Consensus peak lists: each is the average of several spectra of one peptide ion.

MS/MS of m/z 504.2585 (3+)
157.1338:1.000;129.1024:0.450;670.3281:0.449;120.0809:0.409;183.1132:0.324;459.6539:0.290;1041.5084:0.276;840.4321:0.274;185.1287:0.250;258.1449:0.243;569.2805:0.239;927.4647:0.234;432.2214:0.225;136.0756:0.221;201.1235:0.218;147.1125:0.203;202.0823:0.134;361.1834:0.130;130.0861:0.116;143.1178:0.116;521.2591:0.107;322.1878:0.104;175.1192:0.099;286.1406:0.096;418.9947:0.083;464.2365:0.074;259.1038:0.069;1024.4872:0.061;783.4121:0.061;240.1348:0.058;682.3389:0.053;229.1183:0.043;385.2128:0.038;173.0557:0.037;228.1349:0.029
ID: ALDGINSGITHAGRE
Match probability: 0.99
Elemental formula: C62H103N21O23
Theoretical neutral mass: 1509.7536 Da
Share of listed intensity explained: 63%
Backbone bonds with an ion: 9 of 14
Residues whose order the peaks leave open: A1-L2, D3-I5, G13-E15
Identified fragments:
157.1338:1.000 <a2>;129.1024:0.450 <?>;670.3281:0.449 <y6>;120.0809:0.409 <?>;183.1132:0.324 <?>;459.6539:0.290 <?>;1041.5084:0.276 <y10>;840.4321:0.274 <y8>;185.1287:0.250 <b2>;258.1449:0.243 <int(SGI)>;569.2805:0.239 <y5>;927.4647:0.234 <y9>;432.2214:0.225 <y4>;136.0756:0.221 <?>;201.1235:0.218 <int(LD-CO)>;147.1125:0.203 <?>;202.0823:0.134 <int(NS)>;361.1834:0.130 <y3>;130.0861:0.116 <?>;143.1178:0.116 <?>;521.2591:0.107 <y10++>;322.1878:0.104 <?>;175.1192:0.099 <?>;286.1406:0.096 <int(LDG)>;418.9947:0.083 <?>;464.2365:0.074 <y9++>;259.1038:0.069 <int(NSG)>;1024.4872:0.061 <y10-NH3>;783.4121:0.061 <y7>;240.1348:0.058 <int(SGI-H2O)>;682.3389:0.053 <?>;229.1183:0.043 <int(LD)>;385.2128:0.038 <?>;173.0557:0.037 <int(DG)>;228.1349:0.029 <int(IN)>

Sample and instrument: Source species: Homo sapiens. Which fragmentation method? HCD.